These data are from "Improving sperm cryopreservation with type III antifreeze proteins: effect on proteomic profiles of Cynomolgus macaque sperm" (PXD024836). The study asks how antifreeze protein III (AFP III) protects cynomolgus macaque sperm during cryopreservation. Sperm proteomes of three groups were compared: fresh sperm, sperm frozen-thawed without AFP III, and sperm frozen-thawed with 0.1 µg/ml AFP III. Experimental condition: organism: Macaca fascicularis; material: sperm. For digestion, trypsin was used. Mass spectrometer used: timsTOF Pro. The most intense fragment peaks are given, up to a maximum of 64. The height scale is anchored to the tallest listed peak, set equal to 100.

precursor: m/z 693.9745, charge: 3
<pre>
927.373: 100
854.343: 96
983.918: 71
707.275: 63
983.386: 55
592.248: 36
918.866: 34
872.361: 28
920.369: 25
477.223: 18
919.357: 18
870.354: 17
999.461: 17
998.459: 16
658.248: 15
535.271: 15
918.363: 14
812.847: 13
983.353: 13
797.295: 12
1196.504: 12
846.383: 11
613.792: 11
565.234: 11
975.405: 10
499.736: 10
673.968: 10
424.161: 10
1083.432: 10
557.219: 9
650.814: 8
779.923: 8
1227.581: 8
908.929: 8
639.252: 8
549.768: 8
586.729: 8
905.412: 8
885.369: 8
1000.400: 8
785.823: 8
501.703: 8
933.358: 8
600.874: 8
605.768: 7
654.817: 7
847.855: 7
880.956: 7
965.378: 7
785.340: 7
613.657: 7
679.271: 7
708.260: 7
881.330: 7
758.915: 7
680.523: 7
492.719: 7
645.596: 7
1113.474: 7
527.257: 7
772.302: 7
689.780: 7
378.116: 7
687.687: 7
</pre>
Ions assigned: y4 = 477.223, y5 = 592.248, y6 = 707.275, y7 = 854.343, y8 = 983.386, y10 = 1196.504, y14 2+ = 812.847, y15 2+ = 870.354, y16 2+ = 927.373, y17 2+ = 983.918, b9 = 998.459, b9 2+ = 499.736, b11 2+ = 613.792, y8-H2O = 965.378, y16-H2O 2+ = 918.363, y16-NH3 2+ = 918.866, y17-NH3 2+ = 975.405, b9 M+1 = 999.461
Candidates, best first:
1) ILNN(deam)GHSFNVEFDDSQDK, probability 0.95
Chemical formula: C89H130N24O34
Monoisotopic mass: 2078.9181 Da
Precursor mass error: -7.9 ppm
Matched intensity: 58%
Cleavages seen: 11 of 17
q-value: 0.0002
Observed mass: 2078.902 Da